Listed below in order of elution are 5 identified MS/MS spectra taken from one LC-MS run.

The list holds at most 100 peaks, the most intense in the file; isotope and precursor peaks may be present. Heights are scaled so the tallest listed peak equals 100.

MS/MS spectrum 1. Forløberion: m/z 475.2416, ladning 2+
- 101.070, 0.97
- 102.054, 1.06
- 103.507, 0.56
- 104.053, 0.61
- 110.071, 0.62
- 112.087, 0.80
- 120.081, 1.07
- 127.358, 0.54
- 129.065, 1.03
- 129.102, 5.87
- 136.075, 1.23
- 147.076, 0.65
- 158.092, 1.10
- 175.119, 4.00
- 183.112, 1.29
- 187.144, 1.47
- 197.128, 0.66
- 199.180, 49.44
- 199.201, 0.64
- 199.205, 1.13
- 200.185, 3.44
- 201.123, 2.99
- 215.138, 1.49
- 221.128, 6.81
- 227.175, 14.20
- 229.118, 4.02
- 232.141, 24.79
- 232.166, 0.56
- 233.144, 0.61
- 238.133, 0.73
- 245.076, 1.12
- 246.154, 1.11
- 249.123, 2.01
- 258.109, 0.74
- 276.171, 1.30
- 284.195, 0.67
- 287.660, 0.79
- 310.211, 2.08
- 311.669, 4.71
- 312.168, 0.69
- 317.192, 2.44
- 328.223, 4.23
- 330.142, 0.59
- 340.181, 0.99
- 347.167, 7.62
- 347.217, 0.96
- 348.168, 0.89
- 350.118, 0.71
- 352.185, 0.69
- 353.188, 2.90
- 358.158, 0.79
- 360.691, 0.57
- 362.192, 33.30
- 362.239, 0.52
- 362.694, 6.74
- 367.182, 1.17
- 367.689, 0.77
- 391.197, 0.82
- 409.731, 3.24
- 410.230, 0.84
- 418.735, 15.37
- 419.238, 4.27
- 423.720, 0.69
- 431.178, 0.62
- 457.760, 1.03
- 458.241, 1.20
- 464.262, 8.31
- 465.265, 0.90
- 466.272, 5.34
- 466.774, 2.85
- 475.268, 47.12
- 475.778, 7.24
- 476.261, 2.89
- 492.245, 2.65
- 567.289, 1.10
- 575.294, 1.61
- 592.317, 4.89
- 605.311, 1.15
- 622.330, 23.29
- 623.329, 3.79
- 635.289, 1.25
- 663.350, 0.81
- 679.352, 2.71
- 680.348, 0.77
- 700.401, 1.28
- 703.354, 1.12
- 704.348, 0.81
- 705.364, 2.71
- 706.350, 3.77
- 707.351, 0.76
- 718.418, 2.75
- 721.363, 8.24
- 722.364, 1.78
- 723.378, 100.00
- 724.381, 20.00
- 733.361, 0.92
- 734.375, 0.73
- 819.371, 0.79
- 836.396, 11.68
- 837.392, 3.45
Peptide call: LDADFAAAR
Assignment confidence: 90%
PTMs: none
Elemental formula: C41H64N12O14
Precursor error: +2.3 ppm
Protein match: Uncharacterized protein (Amuc_0987, B2UQT1)
Neutral mass: 948.469 Da
Assignments:
R-17 immonium	112.09
F immonium	120.08
y1-17	158.09
y1	175.12
a2	201.12
b2	229.12
y2	246.15
y3	317.19
y7-18(2+)	352.19
y7-18	703.35
y7-17	704.35
y7	721.36
y7 isotope	722.36
y8-17	819.37
y8	836.40
Likely co-fragmented peptide: LITFKDGR (2+, m/z 475.28): b2 227.18, y2 232.14, b3 328.22, y3 347.17, y5 622.33, b6 718.42, y6 723.38

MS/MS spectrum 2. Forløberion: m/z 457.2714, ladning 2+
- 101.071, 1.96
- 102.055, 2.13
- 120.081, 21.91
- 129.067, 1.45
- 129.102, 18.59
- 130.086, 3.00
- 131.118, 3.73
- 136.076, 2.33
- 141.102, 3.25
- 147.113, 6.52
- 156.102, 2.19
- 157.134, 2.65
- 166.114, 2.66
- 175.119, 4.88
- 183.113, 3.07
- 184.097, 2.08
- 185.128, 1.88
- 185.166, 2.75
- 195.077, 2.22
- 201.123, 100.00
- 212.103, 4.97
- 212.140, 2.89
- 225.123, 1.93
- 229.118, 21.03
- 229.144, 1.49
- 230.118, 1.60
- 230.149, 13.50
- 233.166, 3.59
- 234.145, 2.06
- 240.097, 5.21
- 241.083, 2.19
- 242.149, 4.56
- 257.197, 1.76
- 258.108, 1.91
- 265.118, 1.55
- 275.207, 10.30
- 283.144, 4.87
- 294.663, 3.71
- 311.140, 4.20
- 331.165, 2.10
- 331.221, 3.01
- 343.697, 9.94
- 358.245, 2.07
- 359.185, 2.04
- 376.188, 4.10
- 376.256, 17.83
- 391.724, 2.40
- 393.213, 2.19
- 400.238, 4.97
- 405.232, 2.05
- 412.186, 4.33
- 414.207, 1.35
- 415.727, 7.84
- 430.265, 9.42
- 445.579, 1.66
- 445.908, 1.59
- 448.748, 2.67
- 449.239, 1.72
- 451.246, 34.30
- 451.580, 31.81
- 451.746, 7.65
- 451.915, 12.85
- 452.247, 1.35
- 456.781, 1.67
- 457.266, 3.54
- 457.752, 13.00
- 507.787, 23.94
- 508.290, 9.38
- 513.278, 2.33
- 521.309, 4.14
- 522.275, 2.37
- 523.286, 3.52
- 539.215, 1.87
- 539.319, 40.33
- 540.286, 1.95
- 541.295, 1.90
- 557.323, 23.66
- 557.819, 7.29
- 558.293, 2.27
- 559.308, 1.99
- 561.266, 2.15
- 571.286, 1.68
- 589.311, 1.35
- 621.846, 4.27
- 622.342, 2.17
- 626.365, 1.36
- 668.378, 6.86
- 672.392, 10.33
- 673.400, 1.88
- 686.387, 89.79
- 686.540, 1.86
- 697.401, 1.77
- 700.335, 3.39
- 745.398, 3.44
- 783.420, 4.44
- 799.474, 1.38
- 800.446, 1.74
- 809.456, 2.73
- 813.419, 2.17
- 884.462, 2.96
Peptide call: LQIEPVSK
Assignment confidence: 90%
PTMs: none
Elemental formula: C41H72N10O13
Precursor error: +0.2 ppm
Protein match: RNA helicase (Amuc_0808, B2UQA6)
Neutral mass: 912.528 Da
Assignments:
Q immonium	101.07
E immonium	102.06
y1-18	129.10
y1-17	130.09
y1	147.11
b2-17	225.12
y2	234.15
b2	242.15
y7-18(2+)	391.72
y4	430.27
y5	559.31
y6	672.39
y6 isotope	673.40
y7-17	783.42
y7	800.45
Likely co-fragmented peptide: DLFYTKK (2+, m/z 457.75): b2 229.12, y2 275.21, b3 376.19, y3 376.26, y4 539.32, y5 686.39, y6 799.47

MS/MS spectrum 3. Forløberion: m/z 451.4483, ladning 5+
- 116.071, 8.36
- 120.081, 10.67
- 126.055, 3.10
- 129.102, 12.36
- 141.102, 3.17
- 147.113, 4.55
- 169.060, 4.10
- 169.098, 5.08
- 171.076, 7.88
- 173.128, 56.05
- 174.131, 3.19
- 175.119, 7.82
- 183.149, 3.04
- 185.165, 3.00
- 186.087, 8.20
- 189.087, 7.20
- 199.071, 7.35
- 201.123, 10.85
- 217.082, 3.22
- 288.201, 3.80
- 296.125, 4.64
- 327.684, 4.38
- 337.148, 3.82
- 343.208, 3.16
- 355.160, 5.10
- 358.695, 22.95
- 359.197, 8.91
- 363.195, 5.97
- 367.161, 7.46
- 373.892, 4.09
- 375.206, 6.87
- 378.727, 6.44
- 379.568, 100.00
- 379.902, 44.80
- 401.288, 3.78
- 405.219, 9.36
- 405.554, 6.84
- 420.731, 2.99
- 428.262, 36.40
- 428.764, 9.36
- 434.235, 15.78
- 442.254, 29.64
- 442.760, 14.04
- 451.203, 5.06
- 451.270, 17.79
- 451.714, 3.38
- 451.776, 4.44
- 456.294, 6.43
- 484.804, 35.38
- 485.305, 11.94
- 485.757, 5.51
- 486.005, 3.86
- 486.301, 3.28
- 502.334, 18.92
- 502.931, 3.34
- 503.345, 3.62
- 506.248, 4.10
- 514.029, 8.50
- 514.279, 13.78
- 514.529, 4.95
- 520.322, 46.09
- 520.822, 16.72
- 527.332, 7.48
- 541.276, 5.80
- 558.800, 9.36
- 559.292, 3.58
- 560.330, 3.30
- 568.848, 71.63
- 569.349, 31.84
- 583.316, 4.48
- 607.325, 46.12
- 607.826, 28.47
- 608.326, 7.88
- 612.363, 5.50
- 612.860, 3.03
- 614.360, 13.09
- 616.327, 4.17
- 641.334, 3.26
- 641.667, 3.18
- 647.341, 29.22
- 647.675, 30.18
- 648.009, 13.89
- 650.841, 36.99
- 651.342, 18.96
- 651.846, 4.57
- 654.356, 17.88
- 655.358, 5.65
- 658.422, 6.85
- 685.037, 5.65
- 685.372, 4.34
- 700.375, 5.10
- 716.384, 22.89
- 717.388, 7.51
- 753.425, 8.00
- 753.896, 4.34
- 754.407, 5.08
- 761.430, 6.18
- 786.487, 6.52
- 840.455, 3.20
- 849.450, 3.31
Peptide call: SLLSRPEAVSPHREFLASTR
Assignment confidence: 99%
PTMs: none
Elemental formula: C98H161N31O30
Precursor error: +1.1 ppm
Protein match: oxoglutarate dehydrogenase (succinyl-transferring) (Amuc_1693, B2UM67)
Neutral mass: 2252.205 Da
Assignments:
F immonium	120.08
a2	173.13
a2 isotope	174.13
y1	175.12
b2	201.12
y3	363.20
y10(3+)	405.22
y10(3+) isotope	405.55
y4	434.24
y9(2+)	558.80
y10(2+)	607.33
y10(2+) isotope	607.83
y10(2+) 2nd isotope	608.33
y17(3+)	647.34
y17(3+) isotope	647.68
y17(3+) 2nd isotope	648.01
y11(2+)	650.84
y11(2+) isotope	651.34
y11(2+) 2nd isotope	651.85
y18(3+)	685.04
y18(3+) isotope	685.37
y12(2+)	700.38
Likely co-fragmented peptide: AAFSAIAPR (2+, m/z 452.26): y3 343.21, y4 456.29, y5 527.33, y6 614.36, y7 761.43

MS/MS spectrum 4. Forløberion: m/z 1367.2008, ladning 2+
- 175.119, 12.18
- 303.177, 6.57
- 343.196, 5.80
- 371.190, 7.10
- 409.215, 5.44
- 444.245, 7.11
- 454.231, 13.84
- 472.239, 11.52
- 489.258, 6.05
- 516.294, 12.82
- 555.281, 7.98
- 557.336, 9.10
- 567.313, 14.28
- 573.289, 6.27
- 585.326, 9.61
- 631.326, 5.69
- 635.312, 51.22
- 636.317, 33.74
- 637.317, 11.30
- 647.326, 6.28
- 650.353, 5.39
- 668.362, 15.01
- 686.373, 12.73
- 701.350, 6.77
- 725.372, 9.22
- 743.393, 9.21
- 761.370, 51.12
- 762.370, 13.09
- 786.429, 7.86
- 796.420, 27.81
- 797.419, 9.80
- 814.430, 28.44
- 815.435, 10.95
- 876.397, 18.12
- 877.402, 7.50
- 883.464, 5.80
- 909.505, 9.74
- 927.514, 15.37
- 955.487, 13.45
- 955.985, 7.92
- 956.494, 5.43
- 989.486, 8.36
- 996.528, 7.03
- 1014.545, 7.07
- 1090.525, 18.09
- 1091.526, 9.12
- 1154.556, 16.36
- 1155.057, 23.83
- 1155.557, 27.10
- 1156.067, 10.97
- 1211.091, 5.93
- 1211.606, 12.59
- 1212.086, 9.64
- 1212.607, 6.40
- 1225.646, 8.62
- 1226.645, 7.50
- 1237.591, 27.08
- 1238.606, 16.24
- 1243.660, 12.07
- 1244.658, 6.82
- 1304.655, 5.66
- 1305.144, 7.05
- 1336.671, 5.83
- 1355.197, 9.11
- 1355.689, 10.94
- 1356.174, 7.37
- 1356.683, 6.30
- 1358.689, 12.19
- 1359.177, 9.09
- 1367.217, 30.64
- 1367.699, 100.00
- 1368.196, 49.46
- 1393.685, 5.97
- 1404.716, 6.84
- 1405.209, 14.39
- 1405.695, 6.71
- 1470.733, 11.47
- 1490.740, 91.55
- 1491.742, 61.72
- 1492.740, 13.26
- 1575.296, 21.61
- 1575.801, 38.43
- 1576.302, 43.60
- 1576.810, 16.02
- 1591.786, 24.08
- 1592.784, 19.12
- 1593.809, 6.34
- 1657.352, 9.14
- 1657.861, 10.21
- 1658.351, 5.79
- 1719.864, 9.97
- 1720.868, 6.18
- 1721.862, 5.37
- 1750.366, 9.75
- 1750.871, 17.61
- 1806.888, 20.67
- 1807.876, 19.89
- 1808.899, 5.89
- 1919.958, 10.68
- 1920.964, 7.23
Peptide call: AGIETLTGALSQTPGVFTLDGGGTWQR
Assignment confidence: 99%
PTMs: none
Elemental formula: C120H189N33O40
Precursor error: +3.7 ppm
Protein match: TonB-dependent receptor (Amuc_1684, B2UM58)
Neutral mass: 2732.387 Da
Assignments:
y1	175.12
y2	303.18
a4	343.20
b4	371.19
a5	444.25
b5-18	454.23
b5	472.24
y3	489.26
b6-18	567.31
b6	585.33
y5	647.33
b7-18	668.36
b7	686.37
b8-18	725.37
b8	743.39
y7	761.37
y7 isotope	762.37
b9-18	796.42
b9-18 isotope	797.42
b9	814.43
b9 isotope	815.44
y8	876.40
y8 isotope	877.40
b10-18	909.51
b10	927.51
y9	989.49
b11-18	996.53
b11	1014.55
y10	1090.53
y10 isotope	1091.53
b13-18	1225.65
b13-18 isotope	1226.65
y11	1237.59
b13	1243.66
b13 isotope	1244.66
y12	1336.67
precursor-17(2+)	1358.69
y13	1393.69
y14	1490.74
y14 isotope	1491.74
y14 2nd isotope	1492.74
y15	1591.79
y15 isotope	1592.78
y16	1719.86
y16 isotope	1720.87
y16 2nd isotope	1721.86
y17	1806.89
y18	1919.96
y18 isotope	1920.96

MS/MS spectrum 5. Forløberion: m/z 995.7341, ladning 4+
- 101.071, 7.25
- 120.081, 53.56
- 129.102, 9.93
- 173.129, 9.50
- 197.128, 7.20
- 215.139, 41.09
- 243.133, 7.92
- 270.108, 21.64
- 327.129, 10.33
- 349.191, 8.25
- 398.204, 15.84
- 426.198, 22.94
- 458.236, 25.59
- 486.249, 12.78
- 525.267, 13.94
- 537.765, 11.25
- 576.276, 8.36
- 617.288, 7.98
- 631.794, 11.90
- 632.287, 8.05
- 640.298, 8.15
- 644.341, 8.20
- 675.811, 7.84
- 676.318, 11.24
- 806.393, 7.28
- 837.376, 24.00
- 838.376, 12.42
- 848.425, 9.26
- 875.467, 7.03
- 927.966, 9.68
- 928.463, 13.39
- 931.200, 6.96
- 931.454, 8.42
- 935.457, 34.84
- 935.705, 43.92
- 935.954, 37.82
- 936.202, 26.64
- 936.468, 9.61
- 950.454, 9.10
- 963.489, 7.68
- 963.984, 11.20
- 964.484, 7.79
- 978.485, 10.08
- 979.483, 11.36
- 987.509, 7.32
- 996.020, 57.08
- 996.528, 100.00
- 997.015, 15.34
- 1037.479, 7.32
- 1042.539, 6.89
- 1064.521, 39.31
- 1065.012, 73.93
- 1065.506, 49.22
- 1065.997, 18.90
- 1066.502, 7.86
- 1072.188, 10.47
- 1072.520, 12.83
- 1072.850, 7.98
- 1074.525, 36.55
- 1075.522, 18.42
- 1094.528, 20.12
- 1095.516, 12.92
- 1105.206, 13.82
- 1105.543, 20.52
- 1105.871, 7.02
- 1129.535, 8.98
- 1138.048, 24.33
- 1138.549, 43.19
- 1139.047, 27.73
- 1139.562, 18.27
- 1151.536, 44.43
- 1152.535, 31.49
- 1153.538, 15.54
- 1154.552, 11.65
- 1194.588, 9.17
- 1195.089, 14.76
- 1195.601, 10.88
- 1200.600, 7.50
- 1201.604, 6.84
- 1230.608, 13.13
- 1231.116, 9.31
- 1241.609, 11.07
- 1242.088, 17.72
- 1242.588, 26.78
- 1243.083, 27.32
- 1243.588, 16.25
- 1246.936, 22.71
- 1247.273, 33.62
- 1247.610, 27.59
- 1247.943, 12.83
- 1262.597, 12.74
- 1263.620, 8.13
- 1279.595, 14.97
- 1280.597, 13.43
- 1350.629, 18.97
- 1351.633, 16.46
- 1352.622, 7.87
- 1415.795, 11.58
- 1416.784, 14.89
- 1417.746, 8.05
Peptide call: EIPGDGVVSGFGLVDGRPVACAASDFLAQGGSLGYMHAMK
Assignment confidence: 90%
PTMs: none
Elemental formula: C174H271N47O54S3
Precursor error: +0.2 ppm
Protein match: Carboxyl transferase (Amuc_0201, B2UM96)
Neutral mass: 3978.907 Da
Assignments:
Q immonium	101.07
F immonium	120.08
y1-18	129.10
a2	215.14
b2	243.13
int(PGD)	270.11
int(PGDG)	327.13
y3	349.19
int(PGDGV)	426.20
y4	486.25
int(PGDGVV)	525.27
y11(2+)	576.28
y5	617.29
y12-17(2+)	631.79
y12(2+)	640.30
y13(2+)	675.81
y13(2+) isotope	676.32
y7	837.38
y7 isotope	838.38
y8	950.45
y9	1037.48
y10	1094.53
y11	1151.54
y11 isotope	1152.54
y11 2nd isotope	1153.54
y12	1279.60
y12 isotope	1280.60
y13	1350.63
y13 isotope	1351.63

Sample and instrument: The biological source of the sample is Akkermansia muciniphila ATCC BAA-835. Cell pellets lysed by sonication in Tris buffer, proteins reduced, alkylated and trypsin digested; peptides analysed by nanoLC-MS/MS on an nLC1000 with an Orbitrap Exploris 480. Sample details: strain: MucT (ATCC BAA-835); material: cells; medium: basal medium; treatment: vehicle control; time: 12 h. Enzyme: trypsin. The fragmentation method was HCD, and the measurements were made on Orbitrap Exploris 480.